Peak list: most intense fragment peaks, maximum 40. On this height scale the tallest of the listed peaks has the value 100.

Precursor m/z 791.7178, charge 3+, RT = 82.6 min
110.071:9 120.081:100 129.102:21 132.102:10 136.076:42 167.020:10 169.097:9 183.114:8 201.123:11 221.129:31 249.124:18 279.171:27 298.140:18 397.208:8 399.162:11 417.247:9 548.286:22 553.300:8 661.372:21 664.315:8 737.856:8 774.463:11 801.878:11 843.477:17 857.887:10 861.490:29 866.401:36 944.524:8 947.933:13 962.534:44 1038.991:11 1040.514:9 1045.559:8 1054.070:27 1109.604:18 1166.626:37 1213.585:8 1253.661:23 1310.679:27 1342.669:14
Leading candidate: DLDRNKDQEVNFQEYVTFL
Confidence: highly likely
Modifications: none; Error: +1.3 ppm; Matched intensity: 38%; Bond coverage: 8 of 18; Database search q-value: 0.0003; Protein: Protein S100-A6 (S100A6, P06703); Species: Homo sapiens; Observed mass: 2372.132 Da
Matched peaks:
132.102: y1 +L
279.171: y2 +F
1213.585: b10
664.315: b11++ +N
737.856: b12++ +F
801.878: b13++ +Q
866.401: b14++ +E
947.933: b15++ +Y
857.887: b14-NH3++
1038.991: b17-H2O++
201.123: a2
120.081: imm F
136.076: imm Y
Probable co-eluting peptide: GGGTGSGFTSLLMERL (2+), giving y3 417.247, y4 548.286, y5 661.372, y7 861.490, y8 962.534, y9 1109.604, y10 1166.626, y11 1253.661, y12 1310.679

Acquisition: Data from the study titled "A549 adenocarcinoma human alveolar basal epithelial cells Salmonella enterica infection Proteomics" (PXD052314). The study's record names Escherichia coli and Homo sapiens. Sample conditions: strain: A549; material: cells. A protease was not used on the sample before the peptides were measured. Acquisition details: instrument Orbitrap Exploris 480, fragmentation HCD.